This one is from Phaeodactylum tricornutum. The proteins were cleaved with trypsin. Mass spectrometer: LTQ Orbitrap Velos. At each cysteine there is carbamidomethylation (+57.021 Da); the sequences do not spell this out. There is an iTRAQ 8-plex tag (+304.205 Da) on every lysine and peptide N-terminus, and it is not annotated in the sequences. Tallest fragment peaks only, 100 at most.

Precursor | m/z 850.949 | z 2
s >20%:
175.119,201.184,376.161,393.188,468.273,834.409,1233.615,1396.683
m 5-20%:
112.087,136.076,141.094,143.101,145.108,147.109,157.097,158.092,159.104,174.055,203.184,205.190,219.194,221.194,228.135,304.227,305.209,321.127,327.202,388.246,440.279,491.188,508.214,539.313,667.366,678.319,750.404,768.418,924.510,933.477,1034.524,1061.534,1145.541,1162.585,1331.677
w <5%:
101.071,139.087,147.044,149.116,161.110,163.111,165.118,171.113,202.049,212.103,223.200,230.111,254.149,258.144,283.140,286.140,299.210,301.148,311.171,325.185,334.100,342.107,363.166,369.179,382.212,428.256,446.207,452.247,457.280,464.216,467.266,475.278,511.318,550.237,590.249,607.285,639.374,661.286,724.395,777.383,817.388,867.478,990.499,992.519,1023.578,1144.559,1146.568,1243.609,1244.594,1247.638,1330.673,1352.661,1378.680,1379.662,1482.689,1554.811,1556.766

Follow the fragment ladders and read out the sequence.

The precursor has m/z 850.949 and charge 2+, which gives a neutral mass of 1699.883 Da.

y series, reading in from the C-terminus, initial value water plus a proton (19.018):
y1 175.119: +156.101 = R
y ion 393.188: +218.069 = tentatively A + M(+15.99), or M + S, order unknown
y ion 508.214: +115.026 = D
y ion 607.285: +99.071 = V
y ion 678.319: +71.034 = A
y ion 777.383: +99.064 = V
y ion 834.409: +57.026 = G
y ion 933.477: +99.068 = V
y ion 1034.524: +101.047 = T
y ion 1162.585: +128.061 = Q
y ion 1233.615: +71.030 = A
Delta (MH+ - last y): 467.28 = Y with the terminal +304.21

Stepping through the b ions from the N-terminus, beginning from a proton (1.007):
b1 468.273: +467.266 = Y with the terminal +304.21
b2 539.313: +71.040 = A
b3 667.366: +128.053 = Q
b4 768.418: +101.052 = T
b5 867.478: +99.060 = V
b6 924.510: +57.032 = G
b7 1023.578: +99.068 = V

From these steps alone: YAQTVGVAVD{218.069}R.

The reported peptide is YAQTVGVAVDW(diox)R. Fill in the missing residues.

W(diox) accounts for the 218.069 gap (calc. 218.069).
The whole peptide comes to 1699.884 Da, against 1699.883 measured.

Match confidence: 90%
Identified fragments: 393.188 [y_2], 376.161 [y_2-NH3], 468.273 [b_1], 175.119 [y_1], 1233.615 [y_11], 834.409 [y_7], 440.279 [a_1], 539.313 [b_2], 667.366 [b_3], 1034.524 [y_9], 678.319 [y_5], 1162.585 [y_10], 933.477 [y_8], 924.510 [b_6], 158.092 [y_1-NH3], 491.188 [y_3-NH3], 768.418 [b_4], 228.135 [internal GVA], 112.087 [imm. R-NH3], 508.214 [y_3], 157.097 [internal VG], 327.202 [internal VGVA], 750.404 [b_4-H2O], 136.076 [imm. Y], 607.285 [y_4], 171.113 [internal VA], 639.374 [a_3], 101.071 [imm. Q], 817.388 [y_7-NH3], 777.383 [y_6], 334.100 [internal DW(diox)], 511.318 [a_2], 301.148 [internal AQT], 258.144 [internal TVG], 212.103 [internal QT-H2O], 283.140 [internal AQT-H2O], 1144.559 [y_10-H2O], 1023.578 [b_7], 590.249 [y_4-NH3], 286.140 [internal AVD], 230.111 [internal QT], 867.478 [b_5], 661.286 [y_5-NH3]